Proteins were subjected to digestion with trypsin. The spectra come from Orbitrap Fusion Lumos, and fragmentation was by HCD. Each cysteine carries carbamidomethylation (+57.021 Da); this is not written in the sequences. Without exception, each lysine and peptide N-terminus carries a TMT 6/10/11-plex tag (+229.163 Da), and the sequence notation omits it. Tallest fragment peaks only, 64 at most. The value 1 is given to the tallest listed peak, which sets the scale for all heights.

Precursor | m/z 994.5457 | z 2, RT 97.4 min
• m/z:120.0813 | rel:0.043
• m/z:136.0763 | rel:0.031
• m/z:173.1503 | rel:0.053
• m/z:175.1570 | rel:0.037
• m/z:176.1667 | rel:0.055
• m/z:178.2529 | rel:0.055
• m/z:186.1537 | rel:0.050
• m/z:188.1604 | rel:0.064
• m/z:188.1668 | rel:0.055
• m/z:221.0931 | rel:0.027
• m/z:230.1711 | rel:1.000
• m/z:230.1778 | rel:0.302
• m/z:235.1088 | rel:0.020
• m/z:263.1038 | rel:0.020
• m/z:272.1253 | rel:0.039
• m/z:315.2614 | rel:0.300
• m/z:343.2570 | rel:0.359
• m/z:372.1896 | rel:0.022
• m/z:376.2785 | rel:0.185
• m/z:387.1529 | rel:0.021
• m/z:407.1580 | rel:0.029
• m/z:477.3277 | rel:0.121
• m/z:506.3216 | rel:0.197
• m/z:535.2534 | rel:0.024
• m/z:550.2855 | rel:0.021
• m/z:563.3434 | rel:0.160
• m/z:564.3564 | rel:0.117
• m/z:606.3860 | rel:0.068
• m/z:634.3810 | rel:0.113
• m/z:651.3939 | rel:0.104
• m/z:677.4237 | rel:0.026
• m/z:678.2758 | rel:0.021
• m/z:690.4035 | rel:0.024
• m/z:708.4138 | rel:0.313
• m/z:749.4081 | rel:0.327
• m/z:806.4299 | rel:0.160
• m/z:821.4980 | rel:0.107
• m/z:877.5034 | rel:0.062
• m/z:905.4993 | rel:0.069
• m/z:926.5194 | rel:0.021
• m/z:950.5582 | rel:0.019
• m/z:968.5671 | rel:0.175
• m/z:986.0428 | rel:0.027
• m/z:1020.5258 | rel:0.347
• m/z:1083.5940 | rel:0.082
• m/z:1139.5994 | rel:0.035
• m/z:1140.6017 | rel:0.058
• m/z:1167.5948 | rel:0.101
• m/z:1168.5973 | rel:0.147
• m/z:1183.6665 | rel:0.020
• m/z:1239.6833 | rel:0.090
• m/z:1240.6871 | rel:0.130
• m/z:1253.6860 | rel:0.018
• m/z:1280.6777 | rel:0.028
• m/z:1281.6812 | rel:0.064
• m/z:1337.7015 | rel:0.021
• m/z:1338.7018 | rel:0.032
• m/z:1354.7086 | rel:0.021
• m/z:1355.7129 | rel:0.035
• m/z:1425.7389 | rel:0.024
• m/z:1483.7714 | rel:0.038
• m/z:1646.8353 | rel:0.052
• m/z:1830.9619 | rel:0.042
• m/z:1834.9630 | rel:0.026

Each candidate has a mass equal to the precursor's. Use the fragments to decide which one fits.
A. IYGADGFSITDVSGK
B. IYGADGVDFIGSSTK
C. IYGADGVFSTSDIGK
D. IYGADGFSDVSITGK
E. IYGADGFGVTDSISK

B; IYGADGVDFIGSSTK. b and y ion matches: 10 for A, 22 for B, 13 for C, 10 for D and 10 for E.

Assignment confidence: 0.99
Fragment ions:
m/z 376.28: y1
m/z 477.33: y2
m/z 564.36: y3
m/z 651.39: y4
m/z 708.41: y5
m/z 821.50: y6
m/z 968.57: y7
m/z 1083.59: y8
m/z 1239.68: y10
m/z 1354.71: y11
m/z 1425.74: y12
m/z 343.26: b1
m/z 506.32: b2
m/z 563.34: b3
m/z 634.38: b4
m/z 749.41: b5
m/z 806.43: b6
m/z 905.50: b7
m/z 1020.53: b8
m/z 1167.59: b9
m/z 1280.68: b10
m/z 1337.70: b11
m/z 690.40: y5-H2O
m/z 950.56: y7-H2O
m/z 315.26: a1
m/z 606.39: a4
m/z 877.50: a7
m/z 1139.60: a9
m/z 986.04: precursor-NH3(2+)
m/z 221.09: internal YG
m/z 235.11: internal DF-CO
m/z 263.10: internal DF
m/z 272.13: internal DGV
m/z 387.15: internal DGVD
m/z 407.16: internal YGAD
m/z 120.08: Imm-F
m/z 136.08: Imm-Y
m/z 230.17: cleaved tag
m/z 1168.60: b9 M+1
m/z 1240.69: y10 M+1
m/z 1338.70: b11 M+1